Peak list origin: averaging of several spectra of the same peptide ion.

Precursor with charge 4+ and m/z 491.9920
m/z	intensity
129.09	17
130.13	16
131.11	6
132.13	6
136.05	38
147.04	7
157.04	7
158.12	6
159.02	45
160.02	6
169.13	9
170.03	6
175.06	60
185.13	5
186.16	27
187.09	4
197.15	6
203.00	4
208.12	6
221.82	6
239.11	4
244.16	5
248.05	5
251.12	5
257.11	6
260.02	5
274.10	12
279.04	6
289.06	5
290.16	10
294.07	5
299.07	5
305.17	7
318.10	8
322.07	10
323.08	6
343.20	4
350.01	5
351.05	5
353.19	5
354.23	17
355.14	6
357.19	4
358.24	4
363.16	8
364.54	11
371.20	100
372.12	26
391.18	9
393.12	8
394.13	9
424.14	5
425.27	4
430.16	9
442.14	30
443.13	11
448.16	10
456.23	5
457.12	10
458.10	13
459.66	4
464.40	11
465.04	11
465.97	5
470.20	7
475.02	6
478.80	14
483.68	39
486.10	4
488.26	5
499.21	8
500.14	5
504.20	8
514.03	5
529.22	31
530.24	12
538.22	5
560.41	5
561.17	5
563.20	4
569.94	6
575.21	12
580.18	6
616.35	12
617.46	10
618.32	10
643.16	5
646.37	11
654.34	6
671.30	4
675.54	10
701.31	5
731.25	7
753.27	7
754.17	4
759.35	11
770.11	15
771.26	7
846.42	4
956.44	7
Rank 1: KKQDNGVWYDDSSAPVR
Probability correct: 99%
Formula: C85H129N25O29; Monoisotopic mass: 1963.9388 Da; Bonds covered: 10 of 16; Organism: Zea mays
Peak identities: y3 = 371.20 | y1 = 175.06 | immonium W = 159.02 | immonium Y = 136.05 | y5 = 529.22 | y4 = 442.14 | y3^2 = 186.16 | y3 13C = 372.12 | b2^2 = 129.09 | b8^2 = 478.80 | y6 = 616.35 | y5 13C = 530.24 | y2 = 274.10 | y4 13C = 443.13 | b11^2 = 675.54 | b8 = 956.44 | y1-H2O = 157.04 | y7 = 731.25 | y3-H2O = 353.19 | b6 = 671.30 | b2-H2O = 239.11 | a3 = 357.19

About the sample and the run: Source species: Zea mays. Fragmentation technique: HCD. Fragment m/z values are accurate only to about 0.5.